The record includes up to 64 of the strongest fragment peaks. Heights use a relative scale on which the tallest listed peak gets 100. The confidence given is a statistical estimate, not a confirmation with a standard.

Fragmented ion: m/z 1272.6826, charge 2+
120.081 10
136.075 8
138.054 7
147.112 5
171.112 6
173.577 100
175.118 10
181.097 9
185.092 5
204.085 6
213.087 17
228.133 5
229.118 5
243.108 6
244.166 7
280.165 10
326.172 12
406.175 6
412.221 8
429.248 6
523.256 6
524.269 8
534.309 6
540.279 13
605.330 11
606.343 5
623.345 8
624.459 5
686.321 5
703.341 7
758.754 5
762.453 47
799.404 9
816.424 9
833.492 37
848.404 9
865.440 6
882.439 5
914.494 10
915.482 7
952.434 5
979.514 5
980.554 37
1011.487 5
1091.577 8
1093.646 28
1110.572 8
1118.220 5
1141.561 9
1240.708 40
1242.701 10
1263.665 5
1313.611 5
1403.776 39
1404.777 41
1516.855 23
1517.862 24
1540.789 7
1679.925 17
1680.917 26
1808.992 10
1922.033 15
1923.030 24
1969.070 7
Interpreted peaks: 120.081: imm F | 136.075: imm Y | 175.118: y1 | 185.092: a2 | 213.087: b2 | 243.108: NQ internal | 326.172: b3 | 406.175: NQY internal | 412.221: PTVN internal | 429.248: LFAP internal | 524.269: b5 | 540.279: PTVNQ internal | 605.330: b6-H2O | 623.345: b6 | 703.341: PTVNQY internal | 762.453: y6 | 833.492: y7 | 848.404: b8-NH3 | 865.440: b8 | 980.554: y8 | 1011.487: b9-NH3 | 1093.646: y9 | 1240.708: y10 | 1263.665: p-H2O^2+ | 1403.776: y11 | 1404.777: y11 M+1 | 1516.855: y12 | 1517.862: y12 M+1 | 1679.925: y13 | 1680.917: y13 M+1 | 1922.033: y15 | 1923.030: y15 M+1
Suggested sequence: DPLPTVNQYLYFLFAPTLIYR
Posterior probability: 99%
Modified residues: none | Molecular formula: C125H182N26O31 | Error: +1.7 ppm | Matched intensity: 64% | Backbone bonds with an ion: 13 of 20 | Source protein: Sterol O-acyltransferase 1 (Soat1, Q61263) | Position in protein: 279-299 | Protein's organism: Mus musculus | Observed mass: 2543.351 Da | Residues whose order the peaks leave open: D1-P2, P4-T5, N7-Q8, P16-Y20

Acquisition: Source organism: Mus musculus. Conditions of this sample: material: lacrimal gland; strain: NOR/LtJ (NOD-derived); health: Sjögren's disease model (dry eye); time: 38 weeks of age; extract: urea lysate, S-Trap tryptic digest. The proteins underwent trypsin digestion. Setup: Orbitrap Fusion ETD, HCD.